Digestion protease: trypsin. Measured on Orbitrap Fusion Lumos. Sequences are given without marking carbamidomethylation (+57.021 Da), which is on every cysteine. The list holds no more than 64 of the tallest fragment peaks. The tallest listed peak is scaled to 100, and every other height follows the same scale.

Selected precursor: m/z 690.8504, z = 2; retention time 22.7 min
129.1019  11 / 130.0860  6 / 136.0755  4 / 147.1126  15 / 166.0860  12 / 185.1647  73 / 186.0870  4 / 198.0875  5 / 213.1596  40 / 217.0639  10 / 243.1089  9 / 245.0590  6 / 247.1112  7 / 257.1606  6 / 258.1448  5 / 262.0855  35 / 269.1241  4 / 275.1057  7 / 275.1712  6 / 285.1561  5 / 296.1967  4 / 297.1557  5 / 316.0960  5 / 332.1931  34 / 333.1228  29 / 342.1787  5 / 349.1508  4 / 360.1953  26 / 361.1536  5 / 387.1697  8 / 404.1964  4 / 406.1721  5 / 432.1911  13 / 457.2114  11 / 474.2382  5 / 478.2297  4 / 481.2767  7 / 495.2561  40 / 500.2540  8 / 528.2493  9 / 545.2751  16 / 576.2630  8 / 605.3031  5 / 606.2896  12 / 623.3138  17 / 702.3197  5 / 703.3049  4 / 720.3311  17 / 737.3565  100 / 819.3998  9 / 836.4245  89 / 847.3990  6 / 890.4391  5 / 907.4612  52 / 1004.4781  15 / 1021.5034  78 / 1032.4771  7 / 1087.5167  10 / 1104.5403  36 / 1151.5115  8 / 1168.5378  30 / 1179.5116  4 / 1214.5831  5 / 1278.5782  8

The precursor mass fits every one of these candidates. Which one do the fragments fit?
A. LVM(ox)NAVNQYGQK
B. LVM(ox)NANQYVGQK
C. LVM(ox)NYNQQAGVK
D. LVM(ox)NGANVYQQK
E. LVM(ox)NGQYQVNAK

LVM(ox)NAVNQYGQK (A). Matched ions (b and y): 14 for A, 11 for B, 7 for C, 8 for D and 8 for E.

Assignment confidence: 0.99
Assignments: y1-H2O = 129.10 | y1-NH3 = 130.09 | immonium Y = 136.08 | y1 = 147.11 | a2 = 185.16 | int. NA = 186.09 | b2 = 213.16 | int. NQ = 243.11 | int. VM(ox) = 247.11 | y2-H2O = 257.16 | y2-NH3 = 258.14 | int. M(ox)N = 262.09 | y2 = 275.17 | int. NAV = 285.16 | b3-CH4SO = 296.20 | y3 = 332.19 | int. M(ox)NA = 333.12 | int. VNQ = 342.18 | int. QYG = 349.15 | b3 = 360.20 | int. VM(ox)N = 361.15 | int. NQY = 406.17 | int. VM(ox)NA = 432.19 | b4-NH3 = 457.21 | b4 = 474.24 | y4-NH3 = 478.23 | b5-CH4SO = 481.28 | y4 = 495.26 | b5-NH3 = 528.25 | b5 = 545.28 | y10-NH3^2 = 576.26 | y5-NH3 = 606.29 | y5 = 623.31 | y6-NH3 = 720.33 | y6 = 737.36 | y7-NH3 = 819.40 | y7 = 836.42 | y8-NH3 = 890.44 | y8 = 907.46 | y9-NH3 = 1004.48 | y9 = 1021.50 | b9-NH3 = 1032.48 | y10-CH4SO = 1104.54 | y10-NH3 = 1151.51 | y10 = 1168.54